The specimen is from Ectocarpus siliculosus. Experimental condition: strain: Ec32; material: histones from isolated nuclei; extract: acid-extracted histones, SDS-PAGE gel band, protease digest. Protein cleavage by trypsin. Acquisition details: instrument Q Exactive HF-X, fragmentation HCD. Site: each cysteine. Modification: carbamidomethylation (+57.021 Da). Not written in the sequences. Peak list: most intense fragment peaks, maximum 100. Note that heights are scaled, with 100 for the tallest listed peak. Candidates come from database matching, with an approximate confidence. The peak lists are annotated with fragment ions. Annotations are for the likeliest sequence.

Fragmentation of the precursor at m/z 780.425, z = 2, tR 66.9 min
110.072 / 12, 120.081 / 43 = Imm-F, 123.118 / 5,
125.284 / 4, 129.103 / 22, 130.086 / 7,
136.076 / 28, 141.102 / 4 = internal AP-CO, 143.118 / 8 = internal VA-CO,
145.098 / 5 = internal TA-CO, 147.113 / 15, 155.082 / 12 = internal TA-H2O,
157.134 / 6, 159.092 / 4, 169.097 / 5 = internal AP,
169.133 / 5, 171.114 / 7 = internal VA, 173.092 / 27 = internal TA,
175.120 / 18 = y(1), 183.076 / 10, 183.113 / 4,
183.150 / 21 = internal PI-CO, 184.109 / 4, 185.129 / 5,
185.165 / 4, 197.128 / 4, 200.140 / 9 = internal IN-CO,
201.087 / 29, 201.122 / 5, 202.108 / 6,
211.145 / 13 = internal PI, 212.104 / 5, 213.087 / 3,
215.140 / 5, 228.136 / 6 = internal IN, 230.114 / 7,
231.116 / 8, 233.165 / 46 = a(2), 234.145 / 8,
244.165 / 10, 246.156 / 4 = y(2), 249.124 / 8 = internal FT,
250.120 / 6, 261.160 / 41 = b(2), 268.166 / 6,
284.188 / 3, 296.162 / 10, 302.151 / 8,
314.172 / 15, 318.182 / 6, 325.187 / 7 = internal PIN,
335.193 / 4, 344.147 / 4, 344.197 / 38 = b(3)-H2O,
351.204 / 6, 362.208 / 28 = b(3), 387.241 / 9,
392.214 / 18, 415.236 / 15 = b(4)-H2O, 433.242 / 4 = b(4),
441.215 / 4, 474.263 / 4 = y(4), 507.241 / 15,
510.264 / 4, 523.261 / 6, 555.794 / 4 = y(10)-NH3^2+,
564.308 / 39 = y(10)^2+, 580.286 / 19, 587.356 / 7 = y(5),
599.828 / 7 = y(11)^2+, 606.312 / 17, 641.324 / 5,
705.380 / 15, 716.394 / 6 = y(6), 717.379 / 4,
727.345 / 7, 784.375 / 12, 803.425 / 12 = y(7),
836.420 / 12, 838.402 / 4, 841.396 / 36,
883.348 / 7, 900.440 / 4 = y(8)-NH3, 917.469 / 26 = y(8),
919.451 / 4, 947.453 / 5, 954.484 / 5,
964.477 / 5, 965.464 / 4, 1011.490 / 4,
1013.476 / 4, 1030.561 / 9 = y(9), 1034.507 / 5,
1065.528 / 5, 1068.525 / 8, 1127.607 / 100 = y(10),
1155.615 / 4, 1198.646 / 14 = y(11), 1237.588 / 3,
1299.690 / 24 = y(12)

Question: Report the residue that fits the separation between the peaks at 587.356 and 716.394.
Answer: The residue mass of glutamate (E) is 129.043, which matches the gap of 129.038.

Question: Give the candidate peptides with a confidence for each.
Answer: IFTAPINSEIEVAR
Chance of being right: 99%
Likely also present: EALM[Oxidation]TTVHAMTATQMVVDGTSK, charge 3, m/z 780.04; its peaks: y(1) 147.11, b(2) 201.09, y(2) 234.15, b(3) 314.17, y(3) 335.19, y(4) 392.21, y(5) 507.24, y(6) 606.31, y(7) 705.38, y(8) 836.42, y(9) 964.48, y(10) 1065.53